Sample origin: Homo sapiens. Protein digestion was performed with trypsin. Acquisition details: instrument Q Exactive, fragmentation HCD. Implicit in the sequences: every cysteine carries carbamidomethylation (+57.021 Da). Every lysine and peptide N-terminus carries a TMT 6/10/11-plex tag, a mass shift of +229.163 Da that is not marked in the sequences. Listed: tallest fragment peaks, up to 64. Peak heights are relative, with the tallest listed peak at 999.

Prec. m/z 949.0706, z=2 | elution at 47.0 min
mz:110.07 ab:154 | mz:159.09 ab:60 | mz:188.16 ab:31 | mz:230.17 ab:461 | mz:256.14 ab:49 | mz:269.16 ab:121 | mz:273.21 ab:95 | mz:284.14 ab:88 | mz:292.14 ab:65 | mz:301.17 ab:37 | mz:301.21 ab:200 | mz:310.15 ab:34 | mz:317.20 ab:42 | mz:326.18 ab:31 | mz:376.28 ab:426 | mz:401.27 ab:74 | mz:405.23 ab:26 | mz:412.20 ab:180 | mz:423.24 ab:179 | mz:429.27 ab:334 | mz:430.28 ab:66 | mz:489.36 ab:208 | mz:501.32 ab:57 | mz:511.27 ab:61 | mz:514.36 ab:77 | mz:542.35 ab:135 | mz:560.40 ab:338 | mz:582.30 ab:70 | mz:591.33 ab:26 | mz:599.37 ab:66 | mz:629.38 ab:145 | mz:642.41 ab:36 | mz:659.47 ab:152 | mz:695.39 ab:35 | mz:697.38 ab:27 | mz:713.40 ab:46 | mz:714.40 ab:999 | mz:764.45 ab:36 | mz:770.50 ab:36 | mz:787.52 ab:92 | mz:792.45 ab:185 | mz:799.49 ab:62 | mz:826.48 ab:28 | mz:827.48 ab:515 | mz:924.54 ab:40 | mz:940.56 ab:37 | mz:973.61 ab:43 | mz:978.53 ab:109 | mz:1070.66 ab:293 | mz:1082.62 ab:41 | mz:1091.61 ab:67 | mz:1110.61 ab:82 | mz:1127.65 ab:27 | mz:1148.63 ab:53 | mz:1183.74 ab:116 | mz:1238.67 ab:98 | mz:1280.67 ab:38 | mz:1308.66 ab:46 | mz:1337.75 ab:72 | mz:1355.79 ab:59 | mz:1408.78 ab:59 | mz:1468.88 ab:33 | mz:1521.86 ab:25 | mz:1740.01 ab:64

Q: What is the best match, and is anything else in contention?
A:
1. AQLGDLPWQVAIK (99%)

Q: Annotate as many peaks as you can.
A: 159.09: Imm-W | 230.17: intact tag | 256.14: int. PW-CO | 273.21: a1 | 284.14: int. PW | 301.21: b1 | 376.28: y1 | 401.27: a2 | 412.20: int. PWQ | 429.27: b2 | 489.36: y2 | 511.27: int. PWQV | 514.36: a3 | 542.35: b3 | 560.40: y3 | 582.30: int. PWQVA | 599.37: b4 | 659.47: y4 | 695.39: int. PWQVAI | 697.38: b5-NH3 | 714.40: b5 | 770.50: y5-NH3 | 787.52: y5 | 799.49: a6 | 827.48: b6 | 924.54: b7 | 940.56: precursor-NH3++ | 973.61: y6 | 1070.66: y7 | 1082.62: a8 | 1110.61: b8 | 1183.74: y8 | 1238.67: b9 | 1337.75: b10 | 1355.79: y10 | 1408.78: b11 | 1468.88: y11 | 1521.86: b12

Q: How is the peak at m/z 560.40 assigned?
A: mz=560.40; ion=y3; description=the last 3 residues (AIK), charge 1+

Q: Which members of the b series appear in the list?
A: b1, b2, b3, b4, b5, b6, b7, b8, b9, b10, b11 and b12.

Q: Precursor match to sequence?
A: Against the calculated m/z of 949.0692, the error is +1.5 ppm.